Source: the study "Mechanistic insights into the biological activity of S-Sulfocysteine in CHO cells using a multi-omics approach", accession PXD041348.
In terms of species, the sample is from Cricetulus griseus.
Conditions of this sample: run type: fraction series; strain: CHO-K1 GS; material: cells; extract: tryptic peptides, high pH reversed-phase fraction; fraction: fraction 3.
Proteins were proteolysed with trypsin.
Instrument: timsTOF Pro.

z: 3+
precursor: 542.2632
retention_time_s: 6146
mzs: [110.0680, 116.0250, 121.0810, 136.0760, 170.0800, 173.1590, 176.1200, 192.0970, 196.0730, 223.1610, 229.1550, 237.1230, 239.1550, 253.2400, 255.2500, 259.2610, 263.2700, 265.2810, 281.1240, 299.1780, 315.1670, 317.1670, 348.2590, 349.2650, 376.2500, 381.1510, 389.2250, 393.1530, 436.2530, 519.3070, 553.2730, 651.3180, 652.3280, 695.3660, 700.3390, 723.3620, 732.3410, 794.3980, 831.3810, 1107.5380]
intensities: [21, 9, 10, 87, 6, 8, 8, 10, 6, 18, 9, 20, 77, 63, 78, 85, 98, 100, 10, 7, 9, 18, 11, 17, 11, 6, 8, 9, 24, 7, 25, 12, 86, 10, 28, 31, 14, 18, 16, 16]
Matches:
1) [TMTpro]-MTDAAMFYTNR: near certain, 99%
Molecular formula: C64[13C]7H110N16[15N]2O21S2
Calculated mass: 1623.7710 Da
Precursor mass error: -2.0 ppm
Explained intensity: 29%
Bond coverage: 6 of 10
From protein: Adenylyl cyclase-associated protein (Cap1, G3HN88)
Position in protein: 156-166
Organism: Cricetulus griseus
Fragment assignments:
| m/z | ion |
|---|---|
| 136.08 | imm. Y |
| 436.25 | b1 |
| 553.27 | y4 |
| 652.33 | b3 |
| 695.37 | a4 |
| 700.34 | y5 |
| 723.36 | b4 |
| 794.40 | b5 |
| 831.38 | y6 |